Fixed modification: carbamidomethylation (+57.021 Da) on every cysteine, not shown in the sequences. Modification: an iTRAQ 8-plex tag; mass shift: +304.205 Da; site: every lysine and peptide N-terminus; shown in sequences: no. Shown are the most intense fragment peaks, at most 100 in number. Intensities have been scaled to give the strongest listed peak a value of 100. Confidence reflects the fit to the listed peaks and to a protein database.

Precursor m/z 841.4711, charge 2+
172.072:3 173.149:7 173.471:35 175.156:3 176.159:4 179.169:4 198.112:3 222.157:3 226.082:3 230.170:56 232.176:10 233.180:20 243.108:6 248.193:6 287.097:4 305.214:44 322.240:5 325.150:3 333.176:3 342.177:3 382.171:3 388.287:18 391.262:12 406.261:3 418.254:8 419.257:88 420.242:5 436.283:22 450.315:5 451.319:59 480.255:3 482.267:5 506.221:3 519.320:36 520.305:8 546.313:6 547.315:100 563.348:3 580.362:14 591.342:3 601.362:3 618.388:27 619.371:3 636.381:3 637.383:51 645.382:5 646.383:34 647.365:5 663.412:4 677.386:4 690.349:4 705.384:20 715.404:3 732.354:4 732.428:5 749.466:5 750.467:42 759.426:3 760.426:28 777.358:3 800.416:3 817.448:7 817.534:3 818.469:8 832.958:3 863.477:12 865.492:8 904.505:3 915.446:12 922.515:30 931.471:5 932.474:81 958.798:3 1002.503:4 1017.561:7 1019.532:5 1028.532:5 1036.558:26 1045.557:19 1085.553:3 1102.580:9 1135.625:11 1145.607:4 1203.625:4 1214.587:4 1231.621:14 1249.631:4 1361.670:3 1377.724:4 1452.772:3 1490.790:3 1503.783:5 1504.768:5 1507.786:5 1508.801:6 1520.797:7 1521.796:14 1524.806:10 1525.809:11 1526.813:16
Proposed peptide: NQVNGDLGEK
Estimated probability: 99%
Elemental formula: C57[13C]14H120N20[15N]2O24
Theoretical neutral mass: 1680.9256 Da
Error: +1.2 ppm
Matched intensity: 63%
Bond coverage: 9 of 9
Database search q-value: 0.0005
Order taken from the database: none
Matched peaks:
- y1, 451.32
- y2, 580.36
- y3, 637.38
- y4, 750.47
- y5, 865.49
- y6, 922.52
- y7, 1036.56
- y8, 1135.63
- b1, 419.26
- b2, 547.32
- b3, 646.38
- b4, 760.43
- b5, 817.45
- b6, 932.47
- b7, 1045.56
- b8, 1102.58
- b9, 1231.62
- y3-H2O, 619.37
- y6-H2O, 904.51
- y7-NH3, 1019.53
- b5-NH3, 800.42
- b6-NH3, 915.45
- b7-NH3, 1028.53
- b8-NH3, 1085.55
- b9-NH3, 1214.59
- a1, 391.26
- a2, 519.32
- a3, 618.39
- a4, 732.43
- a7, 1017.56
- a9, 1203.63
- parent-NH3++, 832.96
- internal NG, 172.07
- internal NGD, 287.10
- internal QVN, 342.18
- intact tag, 305.21

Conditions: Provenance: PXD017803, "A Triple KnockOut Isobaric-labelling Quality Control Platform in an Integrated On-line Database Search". The sample originates from Saccharomyces cerevisiae. Digestion: trypsin. How were the ions fragmented? By HCD.